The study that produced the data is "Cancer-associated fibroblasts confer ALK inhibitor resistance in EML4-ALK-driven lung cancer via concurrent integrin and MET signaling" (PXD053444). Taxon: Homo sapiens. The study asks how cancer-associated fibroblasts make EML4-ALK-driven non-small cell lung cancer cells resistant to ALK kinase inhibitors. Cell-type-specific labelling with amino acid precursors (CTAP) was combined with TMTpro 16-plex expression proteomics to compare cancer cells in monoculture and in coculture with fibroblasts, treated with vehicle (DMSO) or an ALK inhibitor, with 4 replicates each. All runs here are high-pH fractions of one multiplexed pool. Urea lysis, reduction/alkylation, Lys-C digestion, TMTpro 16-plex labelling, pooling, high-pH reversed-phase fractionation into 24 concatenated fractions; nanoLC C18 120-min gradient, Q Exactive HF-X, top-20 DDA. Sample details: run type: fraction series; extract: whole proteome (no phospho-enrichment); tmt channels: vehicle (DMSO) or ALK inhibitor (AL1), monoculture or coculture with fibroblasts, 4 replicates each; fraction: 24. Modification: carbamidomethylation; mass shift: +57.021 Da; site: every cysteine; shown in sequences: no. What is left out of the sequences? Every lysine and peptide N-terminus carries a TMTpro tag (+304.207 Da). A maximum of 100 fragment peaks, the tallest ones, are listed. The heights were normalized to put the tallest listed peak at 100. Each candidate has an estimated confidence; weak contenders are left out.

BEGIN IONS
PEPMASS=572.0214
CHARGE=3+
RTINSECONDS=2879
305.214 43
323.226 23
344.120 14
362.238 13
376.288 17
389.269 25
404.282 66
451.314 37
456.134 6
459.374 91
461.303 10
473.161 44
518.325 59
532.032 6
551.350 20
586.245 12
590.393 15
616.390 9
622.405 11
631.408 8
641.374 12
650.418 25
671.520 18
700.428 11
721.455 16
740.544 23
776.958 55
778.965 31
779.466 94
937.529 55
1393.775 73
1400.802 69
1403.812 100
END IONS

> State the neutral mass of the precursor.
Using (m/z − 1.00728) × 3, the mass is 1713.042 Da.

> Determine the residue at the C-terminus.
K, lysine.

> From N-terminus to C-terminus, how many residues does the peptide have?
It contains 10 residues.

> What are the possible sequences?
VFVATDAVRK, 0.99

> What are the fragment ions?
m/z 305.214: intact tag
m/z 376.288: a1
m/z 389.269: y4²⁺
m/z 404.282: b1
m/z 551.350: b2
m/z 590.393: y2-NH3
m/z 650.418: b3
m/z 721.455: b4
m/z 937.529: b6

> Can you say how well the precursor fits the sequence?
Theoretical m/z 572.0218; mass error -0.6 ppm.